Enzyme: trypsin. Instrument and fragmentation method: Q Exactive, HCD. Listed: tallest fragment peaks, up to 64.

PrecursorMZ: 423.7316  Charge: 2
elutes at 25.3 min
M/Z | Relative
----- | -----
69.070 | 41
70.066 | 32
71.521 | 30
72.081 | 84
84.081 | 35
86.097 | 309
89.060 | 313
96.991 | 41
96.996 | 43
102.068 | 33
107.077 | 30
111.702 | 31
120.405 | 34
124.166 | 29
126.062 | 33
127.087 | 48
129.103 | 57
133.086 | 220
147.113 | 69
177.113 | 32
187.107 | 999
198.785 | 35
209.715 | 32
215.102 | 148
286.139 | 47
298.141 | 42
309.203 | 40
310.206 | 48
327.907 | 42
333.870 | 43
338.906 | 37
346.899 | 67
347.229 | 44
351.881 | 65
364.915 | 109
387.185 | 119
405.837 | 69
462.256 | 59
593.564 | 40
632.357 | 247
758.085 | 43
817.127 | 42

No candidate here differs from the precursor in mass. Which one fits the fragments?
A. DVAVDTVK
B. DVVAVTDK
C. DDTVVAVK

A = DVAVDTVK. b and y ions with a match: 6 for A, 4 for B and 1 for C.

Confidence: near certain, 98%
Peak assignments: 72.081 (imm(V)); 84.081 (imm(K-NH3)); 129.103 (y1-H2O); 147.113 (y1); 187.107 (a2); 215.102 (b2); 286.139 (b3); 347.229 (y3); 387.185 (int AVDT); 462.256 (y4); 632.357 (y6)